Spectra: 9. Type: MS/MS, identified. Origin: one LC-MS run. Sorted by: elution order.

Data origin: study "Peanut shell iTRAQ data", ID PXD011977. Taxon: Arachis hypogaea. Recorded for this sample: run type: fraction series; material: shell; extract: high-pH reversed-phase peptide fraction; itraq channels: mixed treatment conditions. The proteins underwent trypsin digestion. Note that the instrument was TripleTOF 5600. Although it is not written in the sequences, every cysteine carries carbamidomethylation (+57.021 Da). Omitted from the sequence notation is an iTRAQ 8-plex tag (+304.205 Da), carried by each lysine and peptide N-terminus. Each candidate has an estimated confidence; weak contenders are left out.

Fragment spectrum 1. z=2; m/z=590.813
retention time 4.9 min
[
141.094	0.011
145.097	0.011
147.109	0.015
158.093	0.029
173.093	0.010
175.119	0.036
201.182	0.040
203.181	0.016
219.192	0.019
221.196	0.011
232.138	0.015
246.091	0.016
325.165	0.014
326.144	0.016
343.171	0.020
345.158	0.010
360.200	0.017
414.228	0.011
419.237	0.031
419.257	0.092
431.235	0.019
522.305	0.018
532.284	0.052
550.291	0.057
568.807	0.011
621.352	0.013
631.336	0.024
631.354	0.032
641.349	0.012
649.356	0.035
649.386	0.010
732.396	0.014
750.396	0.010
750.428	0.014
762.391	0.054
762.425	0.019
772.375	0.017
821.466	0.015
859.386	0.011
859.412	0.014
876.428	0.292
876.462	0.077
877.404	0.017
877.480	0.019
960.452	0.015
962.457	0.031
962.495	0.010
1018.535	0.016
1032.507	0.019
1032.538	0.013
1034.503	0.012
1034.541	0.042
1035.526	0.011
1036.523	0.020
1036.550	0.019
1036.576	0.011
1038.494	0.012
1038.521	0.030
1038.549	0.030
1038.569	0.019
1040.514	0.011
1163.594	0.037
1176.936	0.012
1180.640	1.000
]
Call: NMVTAQGR - 99%
Fragment ions:
175.119 y1
232.138 y2
360.200 y3
431.235 y4
532.284 y5
631.354 y6
762.391 y7
419.257 b1
550.291 b2
649.356 b3
750.428 b4
821.466 b5
158.093 y1-NH3
343.171 y3-NH3
732.396 b4-H2O
522.305 a2
1180.640 precursor

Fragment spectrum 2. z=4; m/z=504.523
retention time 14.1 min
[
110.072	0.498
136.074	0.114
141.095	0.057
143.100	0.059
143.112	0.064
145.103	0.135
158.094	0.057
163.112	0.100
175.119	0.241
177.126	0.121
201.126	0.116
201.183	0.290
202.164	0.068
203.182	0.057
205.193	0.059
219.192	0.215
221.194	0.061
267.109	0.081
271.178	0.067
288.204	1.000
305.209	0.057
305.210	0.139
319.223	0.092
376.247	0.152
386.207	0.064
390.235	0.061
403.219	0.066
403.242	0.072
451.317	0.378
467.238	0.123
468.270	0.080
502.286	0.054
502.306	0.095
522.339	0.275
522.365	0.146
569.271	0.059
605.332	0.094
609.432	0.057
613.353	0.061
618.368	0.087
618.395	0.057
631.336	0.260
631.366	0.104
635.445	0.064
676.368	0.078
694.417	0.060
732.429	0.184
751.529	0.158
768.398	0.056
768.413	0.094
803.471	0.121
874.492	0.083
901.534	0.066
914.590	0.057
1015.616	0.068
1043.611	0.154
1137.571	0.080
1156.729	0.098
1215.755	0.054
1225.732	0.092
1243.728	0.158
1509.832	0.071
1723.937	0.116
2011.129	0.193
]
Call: YHAEQFGLQDAK - 99%
Fragment ions:
451.317 y1
522.365 y2
468.270 b1
605.332 b2
676.368 b3
403.219 b4^2
467.238 b5^2
1137.571 b7
569.271 b7^2
110.072 immonium H
136.074 immonium Y
305.210 whole tag

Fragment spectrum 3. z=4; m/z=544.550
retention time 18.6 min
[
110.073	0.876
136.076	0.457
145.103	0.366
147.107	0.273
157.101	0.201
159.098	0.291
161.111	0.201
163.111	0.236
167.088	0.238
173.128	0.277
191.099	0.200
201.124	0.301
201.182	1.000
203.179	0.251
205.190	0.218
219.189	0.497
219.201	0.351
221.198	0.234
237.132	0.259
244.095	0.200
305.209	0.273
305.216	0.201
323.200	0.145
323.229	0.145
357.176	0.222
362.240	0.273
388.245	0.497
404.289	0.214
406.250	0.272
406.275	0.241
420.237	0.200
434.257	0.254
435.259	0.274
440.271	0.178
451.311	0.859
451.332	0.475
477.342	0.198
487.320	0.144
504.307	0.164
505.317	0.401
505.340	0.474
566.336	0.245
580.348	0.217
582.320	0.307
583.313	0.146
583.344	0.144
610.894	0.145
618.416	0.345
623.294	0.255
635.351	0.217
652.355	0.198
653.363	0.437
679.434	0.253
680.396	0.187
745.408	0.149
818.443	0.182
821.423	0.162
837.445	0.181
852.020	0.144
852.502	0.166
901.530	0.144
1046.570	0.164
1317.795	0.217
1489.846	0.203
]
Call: TVIGQDQIVYSTDK - 90%
Fragment ions:
451.311 y1
566.336 y2
406.250 b1
505.340 b2
618.416 b3
1046.570 b7
487.320 b2-H2O
477.342 a2
136.076 immonium Y
305.209 whole tag

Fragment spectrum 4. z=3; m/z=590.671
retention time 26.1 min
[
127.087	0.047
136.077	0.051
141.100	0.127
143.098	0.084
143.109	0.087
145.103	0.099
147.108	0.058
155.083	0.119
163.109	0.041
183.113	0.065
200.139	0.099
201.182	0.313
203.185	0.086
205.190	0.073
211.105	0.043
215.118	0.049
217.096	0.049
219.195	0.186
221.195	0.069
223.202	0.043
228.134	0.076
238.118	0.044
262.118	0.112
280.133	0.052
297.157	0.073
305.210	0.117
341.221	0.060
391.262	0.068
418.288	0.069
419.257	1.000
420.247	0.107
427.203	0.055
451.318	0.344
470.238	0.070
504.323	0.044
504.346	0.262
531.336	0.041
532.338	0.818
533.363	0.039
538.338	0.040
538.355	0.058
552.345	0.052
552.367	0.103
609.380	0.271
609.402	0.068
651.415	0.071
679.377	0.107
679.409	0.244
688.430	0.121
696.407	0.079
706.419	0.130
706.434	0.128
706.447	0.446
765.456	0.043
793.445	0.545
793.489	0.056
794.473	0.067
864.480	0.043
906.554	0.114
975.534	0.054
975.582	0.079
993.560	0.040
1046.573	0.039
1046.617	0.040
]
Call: NIFNLSAPGTK - 99%
Fragment ions:
451.318 y1
552.367 y2
609.380 y3
706.434 y4
864.480 y6
419.257 b1
532.338 b2
679.409 b3
793.445 b4
906.554 b5
993.560 b6
688.430 y4-H2O
975.534 b6-H2O
1046.573 b7-H2O
391.262 a1
504.346 a2
651.415 a3
765.456 a4
127.087 internal-PG-CO
155.083 internal-PG
200.139 internal-NL-CO
228.134 internal-NL
262.118 internal-FN
305.210 whole tag

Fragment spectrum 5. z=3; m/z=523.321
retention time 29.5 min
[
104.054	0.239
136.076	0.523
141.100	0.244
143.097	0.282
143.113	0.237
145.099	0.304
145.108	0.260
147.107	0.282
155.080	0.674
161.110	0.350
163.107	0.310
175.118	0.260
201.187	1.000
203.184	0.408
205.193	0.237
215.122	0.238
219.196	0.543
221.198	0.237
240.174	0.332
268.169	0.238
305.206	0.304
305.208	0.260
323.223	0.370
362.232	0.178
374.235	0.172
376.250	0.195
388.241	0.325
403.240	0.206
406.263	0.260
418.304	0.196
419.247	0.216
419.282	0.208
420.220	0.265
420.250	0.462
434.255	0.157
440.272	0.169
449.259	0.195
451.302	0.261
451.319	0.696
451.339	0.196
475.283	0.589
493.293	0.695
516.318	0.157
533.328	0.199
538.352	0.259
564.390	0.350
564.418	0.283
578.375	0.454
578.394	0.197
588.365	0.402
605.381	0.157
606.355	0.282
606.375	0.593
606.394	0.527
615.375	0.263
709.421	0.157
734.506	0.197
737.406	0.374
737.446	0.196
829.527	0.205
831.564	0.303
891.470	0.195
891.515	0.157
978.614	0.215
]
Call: TSLMPGILK - 99%
Fragment ions:
451.319 y1
564.390 y2
734.506 y4
831.564 y5
538.352 y7^2
388.241 y8^3
406.263 b1
493.293 b2
606.375 b3
737.406 b4
891.470 b6
475.283 b2-H2O
588.365 b3-H2O
578.375 a3
709.421 a4
268.169 internal-PGI
104.054 immonium M
305.208 whole tag

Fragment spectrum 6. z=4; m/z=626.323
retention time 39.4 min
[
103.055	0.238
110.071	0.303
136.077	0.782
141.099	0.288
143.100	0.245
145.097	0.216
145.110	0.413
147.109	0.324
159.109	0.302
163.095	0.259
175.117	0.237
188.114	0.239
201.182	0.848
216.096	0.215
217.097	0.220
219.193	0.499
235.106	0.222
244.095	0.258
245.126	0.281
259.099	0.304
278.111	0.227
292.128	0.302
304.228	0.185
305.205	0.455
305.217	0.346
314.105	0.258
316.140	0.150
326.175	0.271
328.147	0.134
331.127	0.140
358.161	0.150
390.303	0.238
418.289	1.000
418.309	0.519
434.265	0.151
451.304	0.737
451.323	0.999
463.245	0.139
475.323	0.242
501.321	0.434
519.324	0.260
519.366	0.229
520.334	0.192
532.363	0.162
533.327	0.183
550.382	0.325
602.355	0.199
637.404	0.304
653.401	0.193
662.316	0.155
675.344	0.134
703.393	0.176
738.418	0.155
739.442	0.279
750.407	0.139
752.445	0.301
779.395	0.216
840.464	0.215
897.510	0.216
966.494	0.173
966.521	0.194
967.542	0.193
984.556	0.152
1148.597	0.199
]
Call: ITYGTGSISGFFSQDSVK - 99%
Fragment ions:
451.323 y1
550.382 y2
637.404 y3
752.445 y4
967.542 y6
703.393 y10^2
418.289 b1
519.324 b2
739.442 b4
840.464 b5
897.510 b6
984.556 b7
501.321 b2-H2O
966.521 b7-H2O
390.303 a1
216.096 internal-GTG
292.128 internal-SGF
331.127 internal-SQD
136.077 immonium Y
305.217 whole tag

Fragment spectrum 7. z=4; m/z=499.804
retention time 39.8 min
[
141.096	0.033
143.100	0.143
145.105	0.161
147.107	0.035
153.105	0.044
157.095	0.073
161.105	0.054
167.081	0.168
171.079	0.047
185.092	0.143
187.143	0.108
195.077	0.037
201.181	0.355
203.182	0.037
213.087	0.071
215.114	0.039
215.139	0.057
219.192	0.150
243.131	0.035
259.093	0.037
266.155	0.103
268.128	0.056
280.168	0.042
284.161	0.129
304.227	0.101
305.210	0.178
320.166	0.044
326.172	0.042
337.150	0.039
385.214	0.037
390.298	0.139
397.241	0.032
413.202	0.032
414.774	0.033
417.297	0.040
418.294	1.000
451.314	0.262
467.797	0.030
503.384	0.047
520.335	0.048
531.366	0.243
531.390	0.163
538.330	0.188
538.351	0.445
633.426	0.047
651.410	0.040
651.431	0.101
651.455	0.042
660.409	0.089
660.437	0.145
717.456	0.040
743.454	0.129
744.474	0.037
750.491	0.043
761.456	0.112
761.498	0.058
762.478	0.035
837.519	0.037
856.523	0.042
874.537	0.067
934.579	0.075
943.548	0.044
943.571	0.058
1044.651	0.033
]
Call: LIETLSTPSVLSK - 99%
Fragment ions:
451.314 y1
538.351 y2
651.431 y3
750.491 y4
837.519 y5
934.579 y6
467.797 y6^2
418.294 b1
531.390 b2
660.437 b3
761.456 b4
874.537 b5
520.335 y2-H2O
633.426 y3-H2O
660.409 y10-NH3^2
743.454 b4-H2O
856.523 b5-H2O
943.571 b6-H2O
1044.651 b7-H2O
390.298 a1
503.384 a2
157.095 internal-PS-CO
167.081 internal-PS-H2O
185.092 internal-PS
187.143 internal-TL-CO
215.139 internal-TL
243.131 internal-IE
284.161 internal-PSV
397.241 internal-PSVL
305.210 whole tag

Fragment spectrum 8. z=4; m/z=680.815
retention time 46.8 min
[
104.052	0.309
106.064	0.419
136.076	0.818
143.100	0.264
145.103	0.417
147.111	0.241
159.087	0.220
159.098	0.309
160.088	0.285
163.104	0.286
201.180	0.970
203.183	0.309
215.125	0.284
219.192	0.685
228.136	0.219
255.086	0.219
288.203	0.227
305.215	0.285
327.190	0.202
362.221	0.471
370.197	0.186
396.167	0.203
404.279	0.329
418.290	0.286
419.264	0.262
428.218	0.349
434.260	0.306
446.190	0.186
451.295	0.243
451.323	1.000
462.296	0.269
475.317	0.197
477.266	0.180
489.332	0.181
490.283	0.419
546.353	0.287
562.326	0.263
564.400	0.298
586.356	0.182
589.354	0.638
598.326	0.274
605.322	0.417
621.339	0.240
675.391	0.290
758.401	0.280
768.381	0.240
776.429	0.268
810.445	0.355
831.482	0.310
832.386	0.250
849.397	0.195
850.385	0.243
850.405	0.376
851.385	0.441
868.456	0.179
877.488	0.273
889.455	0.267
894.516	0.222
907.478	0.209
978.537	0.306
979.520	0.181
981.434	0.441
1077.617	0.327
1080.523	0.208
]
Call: GGAMNDMVSCADEAIQDSIK - 99%
Fragment ions:
451.323 y1
564.400 y2
894.516 y5
362.221 b1
419.264 b2
490.283 b3
621.339 b4
850.405 b6
981.434 b7
1080.523 b8
877.488 y5-NH3
768.381 y11-H2O^2
832.386 b6-H2O
462.296 a3
428.218 internal-AIQD
104.052 immonium M
305.215 whole tag

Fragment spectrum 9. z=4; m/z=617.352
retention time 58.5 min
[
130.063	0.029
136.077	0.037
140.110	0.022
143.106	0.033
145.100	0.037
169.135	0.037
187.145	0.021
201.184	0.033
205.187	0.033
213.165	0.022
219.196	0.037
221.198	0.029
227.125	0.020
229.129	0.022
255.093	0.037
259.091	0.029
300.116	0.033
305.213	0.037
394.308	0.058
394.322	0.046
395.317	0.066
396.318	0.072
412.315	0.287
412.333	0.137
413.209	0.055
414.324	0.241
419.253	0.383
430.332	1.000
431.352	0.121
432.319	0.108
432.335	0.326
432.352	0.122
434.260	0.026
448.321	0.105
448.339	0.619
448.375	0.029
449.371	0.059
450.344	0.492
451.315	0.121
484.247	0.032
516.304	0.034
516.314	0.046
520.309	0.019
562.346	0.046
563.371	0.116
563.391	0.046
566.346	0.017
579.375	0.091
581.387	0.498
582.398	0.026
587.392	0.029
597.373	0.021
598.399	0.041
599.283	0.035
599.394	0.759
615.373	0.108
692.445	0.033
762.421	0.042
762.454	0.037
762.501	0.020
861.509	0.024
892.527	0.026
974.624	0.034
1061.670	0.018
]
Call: NPVFVLSETLAVEALQK - 90%
Fragment ions:
451.315 y1
579.375 y2
692.445 y3
892.527 y5
419.253 b1
516.304 b2
615.373 b3
762.454 b4
861.509 b5
562.346 y2-NH3
597.373 b3-H2O
587.392 a3
305.213 whole tag